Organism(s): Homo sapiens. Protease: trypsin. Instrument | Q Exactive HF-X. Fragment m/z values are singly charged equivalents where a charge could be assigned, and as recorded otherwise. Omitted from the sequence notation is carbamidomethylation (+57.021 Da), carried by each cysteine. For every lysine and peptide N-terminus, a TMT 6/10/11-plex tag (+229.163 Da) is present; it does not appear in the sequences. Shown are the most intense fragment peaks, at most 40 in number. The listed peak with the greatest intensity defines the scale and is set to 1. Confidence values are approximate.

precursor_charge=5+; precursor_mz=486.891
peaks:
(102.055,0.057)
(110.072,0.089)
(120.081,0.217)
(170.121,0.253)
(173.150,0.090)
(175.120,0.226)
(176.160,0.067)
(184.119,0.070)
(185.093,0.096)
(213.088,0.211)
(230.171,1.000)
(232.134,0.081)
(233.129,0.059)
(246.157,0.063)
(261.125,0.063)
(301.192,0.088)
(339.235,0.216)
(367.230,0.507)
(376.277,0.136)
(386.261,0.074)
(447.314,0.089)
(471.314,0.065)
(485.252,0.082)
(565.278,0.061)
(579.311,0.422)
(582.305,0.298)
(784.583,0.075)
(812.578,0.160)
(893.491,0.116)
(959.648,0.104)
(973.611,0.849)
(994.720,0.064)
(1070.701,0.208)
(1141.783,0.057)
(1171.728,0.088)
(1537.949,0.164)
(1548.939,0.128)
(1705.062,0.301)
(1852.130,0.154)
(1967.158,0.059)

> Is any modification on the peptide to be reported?
None.

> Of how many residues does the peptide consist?
Residues: 14.

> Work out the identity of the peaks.
- y1+, 175.120
- y3+, 485.252
- y4+, 582.305
- y7+, 893.491
- y10+, 1705.062
- y11+, 1852.130
- y12+, 1967.158
- b1+, 367.230
- b1++, 184.119
- b3+, 579.311
- b7+, 1537.949
- y4-NH3+, 565.278
- a1+, 339.235
- internal PD-CO, 185.093
- internal PD, 213.088
- internal PY-CO, 233.129
- internal PY, 261.125
- internal PKK, 812.578
- internal FPKK, 959.648
- internal PDFPKK, 1171.728
- immonium H, 110.072
- immonium F, 120.081
- whole tag, 230.171

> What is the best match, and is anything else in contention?
HPDFPKKPLTPYFR (prob. 0.99)